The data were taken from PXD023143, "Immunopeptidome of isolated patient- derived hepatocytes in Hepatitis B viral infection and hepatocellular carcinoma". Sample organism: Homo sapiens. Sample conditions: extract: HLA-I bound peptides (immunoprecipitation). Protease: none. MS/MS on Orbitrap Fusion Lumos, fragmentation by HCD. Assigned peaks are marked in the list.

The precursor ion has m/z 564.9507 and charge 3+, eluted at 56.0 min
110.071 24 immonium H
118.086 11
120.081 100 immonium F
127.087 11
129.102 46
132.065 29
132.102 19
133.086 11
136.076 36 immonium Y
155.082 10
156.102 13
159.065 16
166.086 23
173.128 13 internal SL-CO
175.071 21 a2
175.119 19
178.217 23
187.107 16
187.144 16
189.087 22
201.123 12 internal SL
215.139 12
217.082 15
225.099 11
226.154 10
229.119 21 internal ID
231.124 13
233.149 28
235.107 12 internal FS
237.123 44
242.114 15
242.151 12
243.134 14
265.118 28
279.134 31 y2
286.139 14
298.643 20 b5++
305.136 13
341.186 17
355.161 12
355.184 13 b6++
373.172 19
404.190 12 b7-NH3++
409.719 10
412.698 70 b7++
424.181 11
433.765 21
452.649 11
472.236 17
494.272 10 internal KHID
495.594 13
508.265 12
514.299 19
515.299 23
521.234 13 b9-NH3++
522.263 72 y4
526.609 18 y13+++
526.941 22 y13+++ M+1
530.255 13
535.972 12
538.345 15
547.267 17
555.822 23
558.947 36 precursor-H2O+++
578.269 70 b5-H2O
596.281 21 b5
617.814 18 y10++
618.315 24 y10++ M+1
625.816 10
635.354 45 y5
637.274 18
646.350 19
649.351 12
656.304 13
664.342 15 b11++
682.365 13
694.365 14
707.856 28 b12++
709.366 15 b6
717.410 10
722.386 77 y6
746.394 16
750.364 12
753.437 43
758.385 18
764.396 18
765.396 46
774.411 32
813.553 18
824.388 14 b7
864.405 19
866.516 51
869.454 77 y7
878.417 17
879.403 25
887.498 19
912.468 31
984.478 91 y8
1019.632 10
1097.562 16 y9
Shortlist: {"DSQKHIDFSLRSPY": "near certain, 99%"}
Modifications: none
Elemental formula: C75H113N21O24
Matched intensity: 46%
Backbone bonds with an ion: 10 of 13
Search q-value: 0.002
Protein: Small ribosomal subunit protein uS4 (RPS9, P46781)
Protein positions: 152-165